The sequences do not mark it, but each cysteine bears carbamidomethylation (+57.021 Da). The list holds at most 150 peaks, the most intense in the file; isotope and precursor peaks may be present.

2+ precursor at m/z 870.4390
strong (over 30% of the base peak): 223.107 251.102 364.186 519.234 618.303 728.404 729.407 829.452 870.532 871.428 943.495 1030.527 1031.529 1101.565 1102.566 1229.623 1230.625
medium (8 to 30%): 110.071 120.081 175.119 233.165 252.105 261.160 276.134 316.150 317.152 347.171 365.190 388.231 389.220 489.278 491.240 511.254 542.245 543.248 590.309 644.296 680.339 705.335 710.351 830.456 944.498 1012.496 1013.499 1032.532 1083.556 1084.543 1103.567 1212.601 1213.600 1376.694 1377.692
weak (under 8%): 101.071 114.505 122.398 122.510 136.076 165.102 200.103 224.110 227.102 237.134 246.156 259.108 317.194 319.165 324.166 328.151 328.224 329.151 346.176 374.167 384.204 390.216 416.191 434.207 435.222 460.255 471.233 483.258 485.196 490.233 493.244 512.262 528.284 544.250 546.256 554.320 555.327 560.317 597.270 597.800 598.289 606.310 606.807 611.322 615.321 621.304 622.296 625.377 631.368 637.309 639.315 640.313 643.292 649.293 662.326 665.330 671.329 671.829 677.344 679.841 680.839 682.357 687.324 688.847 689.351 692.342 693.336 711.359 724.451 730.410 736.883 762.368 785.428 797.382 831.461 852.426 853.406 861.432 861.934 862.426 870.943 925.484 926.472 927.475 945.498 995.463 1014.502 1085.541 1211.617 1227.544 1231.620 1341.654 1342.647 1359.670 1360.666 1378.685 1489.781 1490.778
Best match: SYIFQASNTPAATAAAR
Estimated probability: 99%
Chemical formula: C76H118N22O25; Theoretical neutral mass: 1738.8638 Da; Explained intensity: 70%; Backbone bonds with an ion: 14 of 16; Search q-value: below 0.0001; Observed mass: 1738.863 Da
Fragment annotation: 101.071 is Imm-Q, 120.081 is Imm-F, 136.076 is Imm-Y, 175.119 is y1+, 200.103 is internal-QA, 223.107 is a2+, 224.110 is a2+ M+1, 233.165 is internal-IF-CO, 246.156 is y2+, 251.102 is b2+, 252.105 is b2+ M+1, 261.160 is internal-IF, 276.134 is internal-FQ, 317.194 is y3+, 346.176 is b3-H2O+, 347.171 is internal-FQA, 364.186 is b3+, 365.190 is b3+ M+1, 374.167 is internal-ASNT, 388.231 is y4+, 389.220 is internal-IFQ, 460.255 is internal-IFQA, 483.258 is a4+, 489.278 is y5+, 493.244 is b4-H2O+, 511.254 is b4+, 512.262 is b4+ M+1, 560.317 is y6+, 606.310 is y13-H2O++, 606.807 is y13-H2O++ M+1, 611.322 is a5+, 615.321 is y13++, 621.304 is b5-H2O+, 639.315 is b5+, 640.313 is b5+ M+1, 679.841 is y14-H2O++, 680.339 is y14-NH3++, 680.839 is y14-NH3++ M+1, 682.357 is a6+, 688.847 is y14++, 689.351 is y14++ M+1, 692.342 is b6-H2O+, 710.351 is b6+, 711.359 is b6+ M+1, 728.404 is y8+, 729.407 is y8+ M+1, 730.410 is y8+ M+2, 736.883 is y15-NH3++, 797.382 is b7+, 829.452 is y9+, 830.456 is y9+ M+1, 831.461 is y9+ M+2, 861.432 is precursor-H2O++, 861.934 is precursor-NH3++, 925.484 is y10-H2O+, 926.472 is y10-NH3+, 927.475 is y10-NH3+ M+1, 943.495 is y10+, 944.498 is y10+ M+1, 945.498 is y10+ M+2, 1013.499 is y11-NH3+, 1014.502 is y11-NH3+ M+1, 1030.527 is y11+, 1031.529 is y11+ M+1, 1032.532 is y11+ M+2, 1083.556 is y12-H2O+, 1084.543 is y12-NH3+, 1085.541 is y12-NH3+ M+1, 1101.565 is y12+, 1102.566 is y12+ M+1, 1103.567 is y12+ M+2, 1211.617 is y13-H2O+, 1212.601 is y13-NH3+, 1213.600 is y13-NH3+ M+1, 1229.623 is y13+, 1230.625 is y13+ M+1, 1231.620 is y13+ M+2, 1359.670 is y14-NH3+, 1360.666 is y14-NH3+ M+1, 1376.694 is y14+, 1377.692 is y14+ M+1, 1378.685 is y14+ M+2, 1489.781 is y15+, 1490.778 is y15+ M+1

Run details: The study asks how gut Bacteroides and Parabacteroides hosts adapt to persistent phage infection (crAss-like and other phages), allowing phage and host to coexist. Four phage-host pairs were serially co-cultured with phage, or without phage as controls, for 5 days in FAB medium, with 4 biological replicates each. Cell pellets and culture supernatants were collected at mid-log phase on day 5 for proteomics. Proteolysis was carried out with trypsin. Mass spectrometer: Orbitrap Exploris 480. Fragmentation method: HCD.